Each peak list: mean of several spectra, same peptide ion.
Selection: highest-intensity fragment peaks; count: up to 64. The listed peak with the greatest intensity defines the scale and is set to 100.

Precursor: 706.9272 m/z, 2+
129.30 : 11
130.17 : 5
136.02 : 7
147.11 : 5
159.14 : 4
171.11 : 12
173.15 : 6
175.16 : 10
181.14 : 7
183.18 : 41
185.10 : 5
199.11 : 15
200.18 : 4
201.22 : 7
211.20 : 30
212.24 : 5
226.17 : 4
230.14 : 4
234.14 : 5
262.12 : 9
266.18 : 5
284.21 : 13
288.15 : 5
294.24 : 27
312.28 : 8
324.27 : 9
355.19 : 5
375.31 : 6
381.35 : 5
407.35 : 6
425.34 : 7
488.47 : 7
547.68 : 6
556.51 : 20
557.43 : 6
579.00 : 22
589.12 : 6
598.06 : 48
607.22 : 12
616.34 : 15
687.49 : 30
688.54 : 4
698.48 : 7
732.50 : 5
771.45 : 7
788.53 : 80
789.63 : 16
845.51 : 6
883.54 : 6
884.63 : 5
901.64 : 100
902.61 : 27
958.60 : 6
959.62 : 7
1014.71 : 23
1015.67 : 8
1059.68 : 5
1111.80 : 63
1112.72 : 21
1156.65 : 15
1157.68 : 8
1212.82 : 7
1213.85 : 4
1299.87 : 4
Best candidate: ISTPIITAQLLSR
Est. probability: 0.99
Chemical formula: C63H113N17O19 | Calculated mass: 1411.8399 Da | Cleavages seen: 12 of 12 | Order not fixed by the main ion series: none
Identified fragments:
129.30 : 11 = unknown
130.17 : 5 = unknown
136.02 : 7 = unknown
147.11 : 5 = unknown
159.14 : 4 = unknown
171.11 : 12 = unknown
173.15 : 6 = a2
175.16 : 10 = y1
181.14 : 7 = unknown
183.18 : 41 = b2-H2O
185.10 : 5 = unknown
199.11 : 15 = unknown
200.18 : 4 = unknown
201.22 : 7 = b2
211.20 : 30 = unknown
212.24 : 5 = unknown
226.17 : 4 = unknown
230.14 : 4 = unknown
234.14 : 5 = unknown
262.12 : 9 = y2
266.18 : 5 = unknown
284.21 : 13 = b3-H2O
288.15 : 5 = unknown
294.24 : 27 = unknown
312.28 : 8 = unknown
324.27 : 9 = unknown
355.19 : 5 = unknown
375.31 : 6 = y3
381.35 : 5 = b4-H2O
407.35 : 6 = unknown
425.34 : 7 = unknown
488.47 : 7 = y4
547.68 : 6 = unknown
556.51 : 20 = y10++
557.43 : 6 = unknown
579.00 : 22 = unknown
589.12 : 6 = unknown
598.06 : 48 = y11-H2O++
607.22 : 12 = y11++
616.34 : 15 = y5
687.49 : 30 = y6
688.54 : 4 = y6 M+1
698.48 : 7 = unknown
732.50 : 5 = unknown
771.45 : 7 = y7-NH3
788.53 : 80 = y7
789.63 : 16 = y7 M+1
845.51 : 6 = unknown
883.54 : 6 = y8-H2O
884.63 : 5 = unknown
901.64 : 100 = y8
902.61 : 27 = y8 M+1
958.60 : 6 = unknown
959.62 : 7 = unknown
1014.71 : 23 = y9
1015.67 : 8 = y9 M+1
1059.68 : 5 = unknown
1111.80 : 63 = y10
1112.72 : 21 = y10 M+1
1156.65 : 15 = unknown
1157.68 : 8 = unknown
1212.82 : 7 = y11
1213.85 : 4 = y11 M+1
1299.87 : 4 = y12

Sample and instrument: The sample was obtained from Zea mays. MS2 fragmentation method: HCD. Low-resolution MS/MS; allow 0.5 m/z on fragment masses.